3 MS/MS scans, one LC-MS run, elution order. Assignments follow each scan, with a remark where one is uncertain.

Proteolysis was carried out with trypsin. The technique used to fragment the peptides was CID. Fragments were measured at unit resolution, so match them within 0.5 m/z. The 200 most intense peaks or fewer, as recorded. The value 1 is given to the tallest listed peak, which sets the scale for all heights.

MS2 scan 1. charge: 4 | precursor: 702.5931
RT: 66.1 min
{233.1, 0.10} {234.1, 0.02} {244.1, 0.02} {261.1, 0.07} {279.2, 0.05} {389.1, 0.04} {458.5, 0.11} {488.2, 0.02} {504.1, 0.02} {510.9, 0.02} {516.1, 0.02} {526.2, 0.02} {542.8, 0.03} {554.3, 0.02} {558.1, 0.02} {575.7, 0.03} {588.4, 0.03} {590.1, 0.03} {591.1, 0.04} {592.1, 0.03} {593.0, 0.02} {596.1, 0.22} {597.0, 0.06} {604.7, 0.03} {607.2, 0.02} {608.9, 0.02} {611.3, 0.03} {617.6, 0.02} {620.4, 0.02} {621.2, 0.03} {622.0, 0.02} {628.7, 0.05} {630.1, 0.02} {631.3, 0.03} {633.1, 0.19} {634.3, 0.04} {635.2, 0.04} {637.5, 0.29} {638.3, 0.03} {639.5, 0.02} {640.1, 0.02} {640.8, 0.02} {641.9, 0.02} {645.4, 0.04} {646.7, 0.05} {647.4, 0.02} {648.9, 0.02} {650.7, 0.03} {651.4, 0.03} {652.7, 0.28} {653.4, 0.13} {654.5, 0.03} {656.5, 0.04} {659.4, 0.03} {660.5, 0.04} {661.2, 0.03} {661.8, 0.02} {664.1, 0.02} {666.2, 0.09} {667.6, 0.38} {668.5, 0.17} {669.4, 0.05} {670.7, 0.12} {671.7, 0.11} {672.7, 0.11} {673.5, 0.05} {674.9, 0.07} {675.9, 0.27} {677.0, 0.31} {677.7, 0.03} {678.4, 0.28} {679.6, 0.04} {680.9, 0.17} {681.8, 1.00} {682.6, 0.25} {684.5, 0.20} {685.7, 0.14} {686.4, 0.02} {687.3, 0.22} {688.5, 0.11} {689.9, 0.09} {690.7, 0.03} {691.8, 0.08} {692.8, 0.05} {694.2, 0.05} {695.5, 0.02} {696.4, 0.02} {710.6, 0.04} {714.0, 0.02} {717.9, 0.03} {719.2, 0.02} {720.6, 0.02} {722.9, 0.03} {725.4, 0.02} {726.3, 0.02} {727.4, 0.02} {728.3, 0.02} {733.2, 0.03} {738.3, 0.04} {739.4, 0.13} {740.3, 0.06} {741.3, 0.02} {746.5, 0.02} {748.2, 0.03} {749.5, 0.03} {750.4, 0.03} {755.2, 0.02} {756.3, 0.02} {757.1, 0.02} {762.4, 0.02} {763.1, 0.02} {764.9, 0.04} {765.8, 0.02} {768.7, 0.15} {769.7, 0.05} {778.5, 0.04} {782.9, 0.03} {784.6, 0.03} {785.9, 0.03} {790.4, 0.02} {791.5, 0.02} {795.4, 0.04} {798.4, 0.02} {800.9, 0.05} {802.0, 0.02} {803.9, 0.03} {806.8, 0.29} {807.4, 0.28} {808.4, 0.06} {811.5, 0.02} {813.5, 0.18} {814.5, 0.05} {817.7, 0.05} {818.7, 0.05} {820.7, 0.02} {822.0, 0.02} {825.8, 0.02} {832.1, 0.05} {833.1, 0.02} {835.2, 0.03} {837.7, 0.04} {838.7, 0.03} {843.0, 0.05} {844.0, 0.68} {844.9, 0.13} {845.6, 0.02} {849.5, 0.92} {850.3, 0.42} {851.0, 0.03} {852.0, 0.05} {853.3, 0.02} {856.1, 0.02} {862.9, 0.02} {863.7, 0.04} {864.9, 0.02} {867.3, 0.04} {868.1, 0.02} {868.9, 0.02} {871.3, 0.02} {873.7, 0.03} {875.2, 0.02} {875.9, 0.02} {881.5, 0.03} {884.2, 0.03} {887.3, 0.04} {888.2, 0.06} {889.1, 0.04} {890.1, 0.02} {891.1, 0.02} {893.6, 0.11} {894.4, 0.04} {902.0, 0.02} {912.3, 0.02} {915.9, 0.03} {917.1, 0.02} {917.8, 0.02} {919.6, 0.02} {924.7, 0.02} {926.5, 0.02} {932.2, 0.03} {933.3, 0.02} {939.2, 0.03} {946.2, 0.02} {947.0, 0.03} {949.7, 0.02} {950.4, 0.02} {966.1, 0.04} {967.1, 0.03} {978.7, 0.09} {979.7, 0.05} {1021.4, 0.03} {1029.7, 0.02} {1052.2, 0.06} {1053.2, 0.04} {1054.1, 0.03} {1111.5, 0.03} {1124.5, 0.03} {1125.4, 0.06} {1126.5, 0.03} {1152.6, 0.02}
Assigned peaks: 458.5 y8²⁺, 813.5 y14²⁺, 893.6 y15²⁺, 596.1 y15³⁺, 978.7 y17²⁺, 652.7 y17³⁺, 739.4 y19³⁺, 768.7 y20³⁺, 806.8 y21³⁺, 849.5 y22³⁺, 261.1 b2, 389.1 b3, 233.1 a2, 687.3 b6-NH3 or y12-H2O²⁺
Putative peptide: FIQDSIFGLC[Carbamidomethyl]PHMTEDNKDLIQGK selected as M+1, 80%; or FIQ[Deamidated]DSIFGLC[Carbamidomethyl]PHMTEDNKDLIQGK, 5%

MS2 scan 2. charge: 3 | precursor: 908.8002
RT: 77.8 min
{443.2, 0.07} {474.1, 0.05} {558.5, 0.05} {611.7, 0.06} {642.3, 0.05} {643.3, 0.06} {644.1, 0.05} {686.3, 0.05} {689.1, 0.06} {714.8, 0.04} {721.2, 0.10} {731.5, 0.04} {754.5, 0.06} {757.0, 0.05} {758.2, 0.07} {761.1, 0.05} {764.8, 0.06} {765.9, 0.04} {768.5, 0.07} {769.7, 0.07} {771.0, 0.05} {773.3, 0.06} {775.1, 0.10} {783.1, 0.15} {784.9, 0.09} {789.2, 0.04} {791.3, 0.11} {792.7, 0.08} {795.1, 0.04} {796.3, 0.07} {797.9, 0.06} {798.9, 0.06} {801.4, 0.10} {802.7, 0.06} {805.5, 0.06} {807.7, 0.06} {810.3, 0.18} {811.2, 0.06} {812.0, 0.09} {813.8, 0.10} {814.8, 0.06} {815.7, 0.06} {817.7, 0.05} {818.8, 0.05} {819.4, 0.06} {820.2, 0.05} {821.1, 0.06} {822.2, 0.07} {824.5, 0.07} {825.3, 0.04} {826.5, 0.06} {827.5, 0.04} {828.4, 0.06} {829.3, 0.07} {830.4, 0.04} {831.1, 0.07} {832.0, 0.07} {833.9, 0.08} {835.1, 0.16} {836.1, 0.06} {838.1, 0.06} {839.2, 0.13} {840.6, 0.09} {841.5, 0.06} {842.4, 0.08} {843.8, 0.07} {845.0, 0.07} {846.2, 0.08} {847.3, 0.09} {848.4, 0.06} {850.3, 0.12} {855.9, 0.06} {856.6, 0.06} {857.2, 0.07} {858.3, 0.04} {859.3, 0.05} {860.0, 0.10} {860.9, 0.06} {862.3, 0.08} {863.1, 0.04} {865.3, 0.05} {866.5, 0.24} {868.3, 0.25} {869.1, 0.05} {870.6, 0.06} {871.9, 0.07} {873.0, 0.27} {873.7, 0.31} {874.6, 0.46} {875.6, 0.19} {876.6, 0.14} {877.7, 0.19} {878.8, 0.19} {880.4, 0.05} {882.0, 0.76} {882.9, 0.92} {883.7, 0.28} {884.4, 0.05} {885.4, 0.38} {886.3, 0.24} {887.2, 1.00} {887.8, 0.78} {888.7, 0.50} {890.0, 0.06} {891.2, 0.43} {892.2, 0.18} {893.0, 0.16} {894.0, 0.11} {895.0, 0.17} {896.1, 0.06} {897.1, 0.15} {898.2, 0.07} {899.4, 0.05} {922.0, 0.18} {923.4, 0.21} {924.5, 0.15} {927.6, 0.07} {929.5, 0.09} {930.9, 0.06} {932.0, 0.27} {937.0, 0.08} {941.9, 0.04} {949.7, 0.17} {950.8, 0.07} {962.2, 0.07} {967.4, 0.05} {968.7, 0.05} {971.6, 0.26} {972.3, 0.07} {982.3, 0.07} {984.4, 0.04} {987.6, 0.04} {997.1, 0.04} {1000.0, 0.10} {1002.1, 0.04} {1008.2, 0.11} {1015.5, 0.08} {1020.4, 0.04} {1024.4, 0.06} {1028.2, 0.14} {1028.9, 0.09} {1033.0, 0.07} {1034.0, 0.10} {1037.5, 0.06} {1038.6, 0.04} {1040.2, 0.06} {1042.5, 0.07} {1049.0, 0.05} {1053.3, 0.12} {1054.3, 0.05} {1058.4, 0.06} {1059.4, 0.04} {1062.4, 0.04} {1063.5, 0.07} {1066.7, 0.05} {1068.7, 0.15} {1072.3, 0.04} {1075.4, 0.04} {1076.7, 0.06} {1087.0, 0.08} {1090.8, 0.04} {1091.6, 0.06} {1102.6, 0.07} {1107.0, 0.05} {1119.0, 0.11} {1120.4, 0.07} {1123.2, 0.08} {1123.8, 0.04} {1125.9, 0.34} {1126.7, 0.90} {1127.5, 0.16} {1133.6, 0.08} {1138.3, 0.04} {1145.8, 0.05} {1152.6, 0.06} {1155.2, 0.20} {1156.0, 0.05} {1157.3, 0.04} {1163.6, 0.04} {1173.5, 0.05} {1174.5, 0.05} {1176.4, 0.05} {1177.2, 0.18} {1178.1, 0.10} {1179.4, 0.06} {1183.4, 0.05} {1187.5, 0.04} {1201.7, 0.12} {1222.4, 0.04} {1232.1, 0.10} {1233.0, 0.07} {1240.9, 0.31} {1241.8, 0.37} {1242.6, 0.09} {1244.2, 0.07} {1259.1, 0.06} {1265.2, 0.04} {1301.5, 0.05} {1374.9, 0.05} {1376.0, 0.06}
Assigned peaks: 850.3 y15²⁺, 922.0 y17²⁺, 971.6 y18²⁺, 1028.2 y19²⁺, 1125.9 y21²⁺, 1240.9 y23²⁺, 474.1 b4, 842.4 b16²⁺, 1155.2 b21²⁺
Putative peptide: [Carbamidomethyl]-GEETPVIVGSALC[Carbamidomethyl]ALEQRDPELGVK, 25%; or GE[Carbamidomethyl]ETPVIVGSALC[Carbamidomethyl]ALEQRDPELGVK, 5%; or another sequence or form, 70%

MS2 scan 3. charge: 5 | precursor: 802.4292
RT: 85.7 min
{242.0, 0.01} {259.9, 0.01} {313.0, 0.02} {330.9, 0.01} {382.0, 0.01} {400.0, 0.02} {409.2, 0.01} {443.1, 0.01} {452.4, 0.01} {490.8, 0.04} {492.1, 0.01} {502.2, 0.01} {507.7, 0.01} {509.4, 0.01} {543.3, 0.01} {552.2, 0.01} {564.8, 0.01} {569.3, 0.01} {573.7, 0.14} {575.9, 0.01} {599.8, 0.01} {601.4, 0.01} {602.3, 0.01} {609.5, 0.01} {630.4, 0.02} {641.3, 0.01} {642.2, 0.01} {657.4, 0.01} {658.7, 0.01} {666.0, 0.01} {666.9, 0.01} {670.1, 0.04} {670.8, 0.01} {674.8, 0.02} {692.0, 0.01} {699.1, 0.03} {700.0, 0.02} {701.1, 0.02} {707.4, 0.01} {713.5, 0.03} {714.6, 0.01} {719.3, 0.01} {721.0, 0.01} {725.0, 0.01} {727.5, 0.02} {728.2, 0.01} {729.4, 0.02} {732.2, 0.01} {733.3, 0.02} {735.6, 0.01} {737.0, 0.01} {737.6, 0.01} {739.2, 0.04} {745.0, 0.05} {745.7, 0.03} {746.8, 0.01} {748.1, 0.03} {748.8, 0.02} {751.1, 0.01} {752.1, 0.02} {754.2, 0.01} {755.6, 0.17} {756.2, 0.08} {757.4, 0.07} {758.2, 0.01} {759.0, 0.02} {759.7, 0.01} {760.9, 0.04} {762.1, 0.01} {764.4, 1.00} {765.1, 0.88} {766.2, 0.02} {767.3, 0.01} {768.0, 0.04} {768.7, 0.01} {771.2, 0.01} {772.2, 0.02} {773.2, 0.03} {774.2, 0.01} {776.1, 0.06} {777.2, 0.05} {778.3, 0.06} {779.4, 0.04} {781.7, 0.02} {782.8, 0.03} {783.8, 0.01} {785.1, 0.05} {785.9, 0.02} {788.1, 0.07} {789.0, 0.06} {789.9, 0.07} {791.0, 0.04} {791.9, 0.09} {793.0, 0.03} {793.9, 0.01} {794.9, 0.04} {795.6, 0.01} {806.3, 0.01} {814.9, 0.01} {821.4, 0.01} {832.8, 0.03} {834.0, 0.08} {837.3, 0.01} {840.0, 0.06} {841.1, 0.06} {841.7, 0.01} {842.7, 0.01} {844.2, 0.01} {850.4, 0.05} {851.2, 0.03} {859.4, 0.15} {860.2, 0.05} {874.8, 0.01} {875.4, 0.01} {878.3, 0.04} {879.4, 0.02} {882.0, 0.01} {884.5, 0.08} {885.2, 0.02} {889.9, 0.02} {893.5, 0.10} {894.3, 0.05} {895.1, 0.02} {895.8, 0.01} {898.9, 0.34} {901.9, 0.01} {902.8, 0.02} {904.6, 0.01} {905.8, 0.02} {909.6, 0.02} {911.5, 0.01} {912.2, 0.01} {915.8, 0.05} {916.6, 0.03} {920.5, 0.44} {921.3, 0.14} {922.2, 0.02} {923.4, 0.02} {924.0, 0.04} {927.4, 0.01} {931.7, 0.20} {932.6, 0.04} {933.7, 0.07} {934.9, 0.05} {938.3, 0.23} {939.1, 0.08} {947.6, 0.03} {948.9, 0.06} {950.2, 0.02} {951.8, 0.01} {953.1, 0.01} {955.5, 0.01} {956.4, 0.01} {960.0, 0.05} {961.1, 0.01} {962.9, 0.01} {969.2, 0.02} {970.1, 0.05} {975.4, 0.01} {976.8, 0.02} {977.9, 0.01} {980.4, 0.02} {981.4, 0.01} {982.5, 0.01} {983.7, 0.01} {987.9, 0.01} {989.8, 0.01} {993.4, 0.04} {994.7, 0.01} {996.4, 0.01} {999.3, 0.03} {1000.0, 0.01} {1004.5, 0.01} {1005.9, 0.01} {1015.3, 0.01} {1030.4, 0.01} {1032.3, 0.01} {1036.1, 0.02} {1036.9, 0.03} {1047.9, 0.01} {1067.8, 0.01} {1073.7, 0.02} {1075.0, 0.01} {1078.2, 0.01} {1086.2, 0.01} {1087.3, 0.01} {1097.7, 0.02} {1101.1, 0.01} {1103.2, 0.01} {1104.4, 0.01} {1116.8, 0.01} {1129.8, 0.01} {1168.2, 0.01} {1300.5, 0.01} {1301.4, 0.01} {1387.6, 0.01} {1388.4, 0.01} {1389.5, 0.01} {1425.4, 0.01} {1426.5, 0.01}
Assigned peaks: no ion series assigned
Putative peptide: no reliable match